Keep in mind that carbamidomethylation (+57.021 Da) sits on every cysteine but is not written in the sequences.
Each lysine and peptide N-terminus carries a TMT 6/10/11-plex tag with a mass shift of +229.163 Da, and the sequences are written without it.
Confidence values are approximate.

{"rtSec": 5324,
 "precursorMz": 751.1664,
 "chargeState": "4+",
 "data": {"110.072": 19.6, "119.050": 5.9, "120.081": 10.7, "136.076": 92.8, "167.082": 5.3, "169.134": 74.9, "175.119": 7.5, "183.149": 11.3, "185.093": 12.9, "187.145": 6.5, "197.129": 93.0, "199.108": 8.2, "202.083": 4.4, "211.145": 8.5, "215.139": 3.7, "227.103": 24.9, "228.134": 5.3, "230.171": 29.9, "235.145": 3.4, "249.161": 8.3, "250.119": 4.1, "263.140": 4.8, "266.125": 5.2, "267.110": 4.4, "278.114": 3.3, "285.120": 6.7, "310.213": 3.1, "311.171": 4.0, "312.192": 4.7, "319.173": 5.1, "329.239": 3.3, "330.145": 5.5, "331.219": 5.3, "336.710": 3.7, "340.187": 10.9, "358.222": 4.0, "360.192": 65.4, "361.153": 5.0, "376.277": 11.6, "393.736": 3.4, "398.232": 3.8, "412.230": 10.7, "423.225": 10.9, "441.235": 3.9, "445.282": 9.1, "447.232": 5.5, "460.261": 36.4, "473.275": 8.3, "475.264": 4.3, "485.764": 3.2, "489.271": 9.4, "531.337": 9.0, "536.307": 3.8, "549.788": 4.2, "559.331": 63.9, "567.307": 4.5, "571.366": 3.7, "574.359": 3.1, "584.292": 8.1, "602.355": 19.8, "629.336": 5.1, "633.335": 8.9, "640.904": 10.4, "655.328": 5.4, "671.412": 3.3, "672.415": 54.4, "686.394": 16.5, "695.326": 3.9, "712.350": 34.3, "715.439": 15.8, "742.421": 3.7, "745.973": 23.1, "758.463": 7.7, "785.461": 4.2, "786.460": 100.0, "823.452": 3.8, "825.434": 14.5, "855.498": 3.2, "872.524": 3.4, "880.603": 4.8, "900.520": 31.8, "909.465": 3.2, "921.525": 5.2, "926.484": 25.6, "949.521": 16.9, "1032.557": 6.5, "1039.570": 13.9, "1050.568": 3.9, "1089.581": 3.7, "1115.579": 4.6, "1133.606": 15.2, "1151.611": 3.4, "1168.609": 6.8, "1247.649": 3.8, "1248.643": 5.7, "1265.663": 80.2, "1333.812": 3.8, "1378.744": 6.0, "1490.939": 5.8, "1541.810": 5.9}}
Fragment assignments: 175.12 y1 +R, 319.17 y3 +GS, 447.23 y4 +Q, 584.29 y5 +H, 655.33 y6 +A, 712.35 y7 +G, 825.43 y8 +I, 926.48 y9 +T, 1039.57 y10 +I, 1168.61 y11 +E, 1265.66 y12 +P, 633.34 y12^2, 1378.74 y13 +L, 1541.81 y14 +Y, 331.22 b1 +T, 460.26 b2 +E, 559.33 b3 +V, 672.42 b4 +L, 786.46 b5 +N, 949.52 b6 +Y, 1050.57 b7 +T, 1151.61 b8 +T, 695.33 y7-NH3, 1248.64 y12-NH3, 1032.56 b7-H2O, 1133.61 b8-H2O, 531.34 a3, 758.46 a5, 921.53 a6, 169.13 int. PV-CO, 183.15 int. IP-CO, 187.15 int. TI-CO, 197.13 int. PV, 199.11 int. PE-CO, 211.15 int. IP, 215.14 int. TI, 227.10 int. PE, 228.13 int. LN, 235.15 int. VY-CO, 250.12 int. NY-CO, 263.14 int. VY, 266.13 int. HQ, 278.11 int. NY, 310.21 int. IPV, 312.19 int. TIP, 340.19 int. LPE, 360.19 int. PVY, 441.24 int. PEIT, 473.28 int. IPVY, 110.07 Imm-H, 136.08 Imm-Y, 230.17 cleaved tag
Suggested sequence: TEVLNYTTIPVYLPEITIGAHQGSR, probability 0.99
Molecular formula: C133[13C]4H218N33[15N]O41 | Calculated monoisotopic mass: 3000.6123 Da | Mass error: +8.0 ppm | Share of listed intensity explained: 76% | Bonds covered: 21 of 24 | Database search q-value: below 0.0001 | Protein: NADH dehydrogenase [ubiquinone] 1 alpha subcomplex subunit 10, mitochondrial (Ndufa10, Q99LC3) | Protein positions: 302-326 | Protein's organism: Mus musculus | Measured neutral mass: 3000.636 Da

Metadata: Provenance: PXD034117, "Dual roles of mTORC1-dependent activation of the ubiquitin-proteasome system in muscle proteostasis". Source species: Mus musculus. Sample details: material: skeletal muscle. Enzymatic digestion was performed using trypsin. Tandem mass spectra were obtained on Q Exactive HF.